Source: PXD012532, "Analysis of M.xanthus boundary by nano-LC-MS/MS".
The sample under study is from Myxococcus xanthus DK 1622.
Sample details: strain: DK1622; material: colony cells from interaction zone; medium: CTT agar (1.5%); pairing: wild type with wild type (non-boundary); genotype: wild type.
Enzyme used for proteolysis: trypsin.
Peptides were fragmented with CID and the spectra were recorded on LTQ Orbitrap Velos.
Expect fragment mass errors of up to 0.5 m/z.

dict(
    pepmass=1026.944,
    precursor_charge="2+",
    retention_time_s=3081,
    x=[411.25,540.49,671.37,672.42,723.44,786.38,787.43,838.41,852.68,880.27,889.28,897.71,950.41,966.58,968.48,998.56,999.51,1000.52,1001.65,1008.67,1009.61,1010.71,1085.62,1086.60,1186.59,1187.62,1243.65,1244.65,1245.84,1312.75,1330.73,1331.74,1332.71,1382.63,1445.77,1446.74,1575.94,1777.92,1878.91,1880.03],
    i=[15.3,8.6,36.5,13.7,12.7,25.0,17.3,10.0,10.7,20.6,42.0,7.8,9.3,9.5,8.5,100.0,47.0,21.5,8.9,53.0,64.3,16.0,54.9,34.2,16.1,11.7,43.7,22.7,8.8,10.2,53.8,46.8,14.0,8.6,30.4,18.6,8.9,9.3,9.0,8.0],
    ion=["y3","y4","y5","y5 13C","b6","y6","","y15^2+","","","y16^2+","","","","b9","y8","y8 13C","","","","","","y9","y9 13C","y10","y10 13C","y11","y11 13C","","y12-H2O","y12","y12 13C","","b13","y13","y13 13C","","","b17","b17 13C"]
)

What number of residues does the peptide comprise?
The peptide has 18 residues.

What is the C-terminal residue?
Arginine (R)

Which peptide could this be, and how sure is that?
YITTEDSGTSPDDMEHVR (high)

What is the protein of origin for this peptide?
Glu/Leu/Phe/Val dehydrogenase family protein (MXAN_1074, Q1DDD9), residues 111 to 128.

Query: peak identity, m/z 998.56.
m/z 998.56 is labelled y8, which refers to the last 8 residues (PDDMEHVR), charge 1+.

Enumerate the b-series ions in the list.
b6, b9, b13 and b17.

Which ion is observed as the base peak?
It is y8 at m/z 998.56: the last 8 residues (PDDMEHVR), charge 1+.